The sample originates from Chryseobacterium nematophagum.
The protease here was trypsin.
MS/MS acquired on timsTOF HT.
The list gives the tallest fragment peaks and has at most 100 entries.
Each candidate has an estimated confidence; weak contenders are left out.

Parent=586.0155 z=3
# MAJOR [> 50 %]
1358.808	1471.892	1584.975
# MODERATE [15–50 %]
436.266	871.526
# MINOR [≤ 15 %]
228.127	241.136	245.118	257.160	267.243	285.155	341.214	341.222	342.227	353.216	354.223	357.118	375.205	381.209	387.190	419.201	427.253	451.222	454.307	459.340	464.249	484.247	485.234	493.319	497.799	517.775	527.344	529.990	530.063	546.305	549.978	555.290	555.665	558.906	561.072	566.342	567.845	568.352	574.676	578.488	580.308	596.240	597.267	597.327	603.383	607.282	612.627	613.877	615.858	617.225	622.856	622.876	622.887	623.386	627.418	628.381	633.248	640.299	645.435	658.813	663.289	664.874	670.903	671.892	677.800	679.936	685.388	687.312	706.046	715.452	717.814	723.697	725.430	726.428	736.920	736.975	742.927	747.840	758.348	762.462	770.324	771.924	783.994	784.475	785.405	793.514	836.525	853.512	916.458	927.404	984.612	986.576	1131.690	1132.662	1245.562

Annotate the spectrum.
y5: 645.44
y7: 871.53
y7++: 436.27
y8: 984.61
y9: 1131.69
y9++: 566.34
y10++: 622.89
y11: 1358.81
y12: 1471.89
y13: 1584.98
b3: 285.16
y5-H2O: 627.42
y7-H2O: 853.51
y10-H2O++: 613.88
y11-H2O++: 670.90
y13-H2O++: 783.99
y13-NH3++: 784.48
b4-NH3: 381.21
a3: 257.16
int NII: 341.22
int NIF: 375.21
int EKE: 387.19
int IINI: 454.31
int PEKEL: 597.33

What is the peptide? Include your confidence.
GNIINIFLPEKELKK [high]

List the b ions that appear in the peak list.
b3.

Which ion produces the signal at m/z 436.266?
That's y7++ at m/z 436.266, in other words the last 7 residues (PEKELKK), charge 2+.

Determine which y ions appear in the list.
y5, y7, y8, y9, y10, y11, y12 and y13.

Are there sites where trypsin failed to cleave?
2 altogether: after K11 and K14.